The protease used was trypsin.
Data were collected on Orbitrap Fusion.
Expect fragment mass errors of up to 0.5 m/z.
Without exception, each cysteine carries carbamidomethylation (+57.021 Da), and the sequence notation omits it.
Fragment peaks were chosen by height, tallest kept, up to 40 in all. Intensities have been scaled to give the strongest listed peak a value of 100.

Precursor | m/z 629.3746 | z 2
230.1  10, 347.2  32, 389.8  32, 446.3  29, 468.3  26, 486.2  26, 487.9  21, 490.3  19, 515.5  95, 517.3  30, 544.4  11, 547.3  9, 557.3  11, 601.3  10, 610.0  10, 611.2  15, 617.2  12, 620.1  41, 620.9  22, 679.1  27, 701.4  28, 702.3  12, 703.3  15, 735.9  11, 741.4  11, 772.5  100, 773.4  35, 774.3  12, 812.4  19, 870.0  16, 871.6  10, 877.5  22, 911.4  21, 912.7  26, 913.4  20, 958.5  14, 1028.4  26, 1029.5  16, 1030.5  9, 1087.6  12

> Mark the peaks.
y3 +SLK 347.2
y4 +V 446.3
y5 +A 517.3
y7 +AI 701.4
y8 +A 772.5
y9 +V 871.6
y10 +S 958.5
y11 +E 1087.6
y11²⁺ 544.4
b5 486.2
b6 +A 557.3
b8 +AI 741.4
b9 +A 812.4
b10 +V 911.4
b5-H2O 468.3
p-H2O²⁺ 620.1
y7 isotope 702.3
y8 isotope 773.4

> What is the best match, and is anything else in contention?
#1 VAESVAAIAVSLK [99%]

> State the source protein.
Lipocalin/cytosolic fatty-acid binding domain-containing protein (KP509_39G013900, A0A8T2PZC0), residues 250 to 262.

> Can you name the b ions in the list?
b5, b6, b8, b9 and b10.